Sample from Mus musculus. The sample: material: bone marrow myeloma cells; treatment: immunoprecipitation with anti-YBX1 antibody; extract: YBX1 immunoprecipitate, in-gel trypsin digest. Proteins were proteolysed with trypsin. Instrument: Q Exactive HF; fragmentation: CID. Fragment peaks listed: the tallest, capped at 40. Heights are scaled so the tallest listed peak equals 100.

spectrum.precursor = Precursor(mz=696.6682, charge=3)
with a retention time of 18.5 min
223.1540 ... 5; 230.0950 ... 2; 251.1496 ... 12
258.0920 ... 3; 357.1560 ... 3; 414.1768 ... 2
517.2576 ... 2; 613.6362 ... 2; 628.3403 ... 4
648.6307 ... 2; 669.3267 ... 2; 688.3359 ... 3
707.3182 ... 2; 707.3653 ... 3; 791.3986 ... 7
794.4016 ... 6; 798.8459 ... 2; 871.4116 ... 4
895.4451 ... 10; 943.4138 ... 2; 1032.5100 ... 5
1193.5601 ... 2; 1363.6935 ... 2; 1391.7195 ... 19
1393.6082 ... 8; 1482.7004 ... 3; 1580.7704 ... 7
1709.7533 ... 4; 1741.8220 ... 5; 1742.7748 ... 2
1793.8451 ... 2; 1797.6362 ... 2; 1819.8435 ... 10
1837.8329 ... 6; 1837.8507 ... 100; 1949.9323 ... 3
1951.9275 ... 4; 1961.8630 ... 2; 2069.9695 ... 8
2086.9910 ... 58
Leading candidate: HLPC(+57.02)VGSASFHTSC(+57.02)FRPK
ID confidence: fairly high
Mods: carbamidomethylation on C4 and carbamidomethylation on C14
Elemental formula: C91H138N28O25S2
Explained intensity: 51%
Source protein: Keratin-associated protein 15-1 (Krtap15-1, Q9QZU5)
Residues: 63-80
Organism: Mus musculus
Precursor neutral mass: 2086.983 Da
Peptide ends: one end was not made by the enzyme
Annotated peaks:
223.1540 ... 5 (a2); 230.0950 ... 2 (int(PC(+57.02)-CO)); 251.1496 ... 12 (b2)
258.0920 ... 3 (int(PC(+57.02))); 357.1560 ... 3 (?); 414.1768 ... 2 (?)
517.2576 ... 2 (?); 613.6362 ... 2 (?); 628.3403 ... 4 (?)
648.6307 ... 2 (?); 669.3267 ... 2 (y11++); 688.3359 ... 3 (?)
707.3182 ... 2 (?); 707.3653 ... 3 (y5); 791.3986 ... 7 (?)
794.4016 ... 6 (y6); 798.8459 ... 2 (?); 871.4116 ... 4 (?)
895.4451 ... 10 (y7); 943.4138 ... 2 (?); 1032.5100 ... 5 (y8)
1193.5601 ... 2 (b11); 1363.6935 ... 2 (?); 1391.7195 ... 19 (?)
1393.6082 ... 8 (?); 1482.7004 ... 3 (?); 1580.7704 ... 7 (y14)
1709.7533 ... 4 (?); 1741.8220 ... 5 (?); 1742.7748 ... 2 (?)
1793.8451 ... 2 (?); 1797.6362 ... 2 (?); 1819.8435 ... 10 (y16-H2O)
1837.8329 ... 6 (?); 1837.8507 ... 100 (y16); 1949.9323 ... 3 (?)
1951.9275 ... 4 (?); 1961.8630 ... 2 (?); 2069.9695 ... 8 (?)
2086.9910 ... 58 (?)